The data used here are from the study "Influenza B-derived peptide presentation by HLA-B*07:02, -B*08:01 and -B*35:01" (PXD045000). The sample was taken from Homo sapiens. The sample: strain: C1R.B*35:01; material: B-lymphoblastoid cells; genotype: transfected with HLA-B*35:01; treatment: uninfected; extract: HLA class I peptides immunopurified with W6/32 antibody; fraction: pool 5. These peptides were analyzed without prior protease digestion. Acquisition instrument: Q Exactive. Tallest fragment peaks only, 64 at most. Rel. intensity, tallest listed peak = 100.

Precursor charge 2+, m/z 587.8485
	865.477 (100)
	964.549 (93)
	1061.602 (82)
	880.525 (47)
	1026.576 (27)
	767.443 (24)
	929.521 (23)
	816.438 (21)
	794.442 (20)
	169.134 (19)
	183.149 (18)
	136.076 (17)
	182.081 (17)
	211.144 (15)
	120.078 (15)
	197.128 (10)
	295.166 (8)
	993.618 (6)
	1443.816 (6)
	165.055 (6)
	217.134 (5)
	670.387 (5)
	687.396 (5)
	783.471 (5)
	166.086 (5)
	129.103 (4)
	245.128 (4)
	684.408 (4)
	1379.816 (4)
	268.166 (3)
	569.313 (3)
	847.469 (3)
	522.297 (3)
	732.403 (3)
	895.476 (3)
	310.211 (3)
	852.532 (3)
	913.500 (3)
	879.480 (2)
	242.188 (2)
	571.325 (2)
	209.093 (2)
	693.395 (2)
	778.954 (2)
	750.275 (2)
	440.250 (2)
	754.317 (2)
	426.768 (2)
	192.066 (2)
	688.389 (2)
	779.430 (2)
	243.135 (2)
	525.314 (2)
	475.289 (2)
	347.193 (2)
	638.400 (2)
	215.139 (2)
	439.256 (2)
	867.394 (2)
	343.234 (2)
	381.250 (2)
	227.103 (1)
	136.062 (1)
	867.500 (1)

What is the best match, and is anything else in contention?
- LPVATRLELY: 98%

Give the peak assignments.
182.081 y1, 295.166 y2, 693.395 y5, 794.442 y6, 865.477 y7, 964.549 y8, 1061.602 y9, 211.144 b2, 310.211 b3, 381.250 b4, 638.400 b6, 880.525 b8, 993.618 b9, 847.469 y7-H2O, 522.297 y9-H2O++, 183.149 a2, 852.532 a8, 169.134 int(PV-CO), 197.128 int(PV), 215.139 int(LE-CO), 243.135 int(LE), 268.166 int(PVA), 525.314 int(PVATR), 136.076 immonium Y
Another precursor seems to contribute: FPIEVRHYL/2 at m/z 587.33, with 245.128 b2, 687.396 y5, 816.438 y6, 879.480 b7, 929.521 y7, 1026.576 y8